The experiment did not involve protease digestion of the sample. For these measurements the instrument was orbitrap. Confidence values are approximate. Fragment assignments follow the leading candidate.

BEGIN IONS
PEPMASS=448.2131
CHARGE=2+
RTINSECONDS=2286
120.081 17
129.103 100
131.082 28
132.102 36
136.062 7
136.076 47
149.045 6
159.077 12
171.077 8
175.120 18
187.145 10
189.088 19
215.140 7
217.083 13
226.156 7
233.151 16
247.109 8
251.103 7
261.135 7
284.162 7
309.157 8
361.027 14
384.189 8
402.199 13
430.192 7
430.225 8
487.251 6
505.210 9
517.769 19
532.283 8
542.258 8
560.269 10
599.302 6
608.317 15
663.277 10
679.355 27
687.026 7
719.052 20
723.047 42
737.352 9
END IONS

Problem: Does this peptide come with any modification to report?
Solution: Nope.

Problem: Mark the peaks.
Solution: 132.10 -> y1 +L; 233.15 -> y2 +T; 737.35 -> y7; 159.08 -> b2 +SA; 402.20 -> b4 +KD; 560.27 -> b6 +GT; 663.28 -> b7 +C; 215.14 -> y2-H2O; 384.19 -> b4-H2O; 542.26 -> b6-H2O; 131.08 -> a2

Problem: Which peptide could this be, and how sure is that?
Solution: SAKDGTCTL
Confidence in the match: secure

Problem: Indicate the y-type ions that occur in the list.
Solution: y1, y2 and y7.

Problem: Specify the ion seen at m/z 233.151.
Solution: The peak at m/z 233.151 is y2: the last 2 residues (TL), charge 1+.

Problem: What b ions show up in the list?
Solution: b2, b4, b6 and b7.